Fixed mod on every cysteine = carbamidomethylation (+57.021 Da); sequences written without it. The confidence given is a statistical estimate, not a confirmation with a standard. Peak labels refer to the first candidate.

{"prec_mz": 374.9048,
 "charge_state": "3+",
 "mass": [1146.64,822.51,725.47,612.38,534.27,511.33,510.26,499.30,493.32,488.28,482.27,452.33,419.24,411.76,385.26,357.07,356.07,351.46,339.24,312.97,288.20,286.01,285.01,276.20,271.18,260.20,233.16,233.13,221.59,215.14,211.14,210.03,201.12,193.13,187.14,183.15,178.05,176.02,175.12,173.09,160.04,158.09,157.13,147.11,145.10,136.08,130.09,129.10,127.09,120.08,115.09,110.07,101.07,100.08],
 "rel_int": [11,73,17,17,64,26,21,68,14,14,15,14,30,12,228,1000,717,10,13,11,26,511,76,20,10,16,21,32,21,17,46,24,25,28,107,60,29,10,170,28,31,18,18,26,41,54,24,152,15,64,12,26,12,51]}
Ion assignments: a2 145.10 | y1-NH3 158.09 | b2 173.09 | y1 175.12 | y3²⁺ 193.13 | y2-NH3 271.18 | y2 288.20 | y3 385.26 | y7²⁺ 411.76 | y4-NH3 482.27 | b5-H2O 493.32 | y4 499.30 | b5 511.33 | y5 612.38 | y6 725.47 | y7 822.51
Possible peptides:
#1 ATKPLLNPLR (almost certain, 99%)
Modifications: none
Formula: C51H91N15O13
Explained intensity: 19%
Bond coverage: 8 of 9
Measured neutral mass: 1121.693 Da
Residues the ladder does not order: A1-T2

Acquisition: Cleavage enzyme: trypsin. Recorded on Orbitrap Fusion. Charge deconvolution was applied to those fragments whose charge was readable.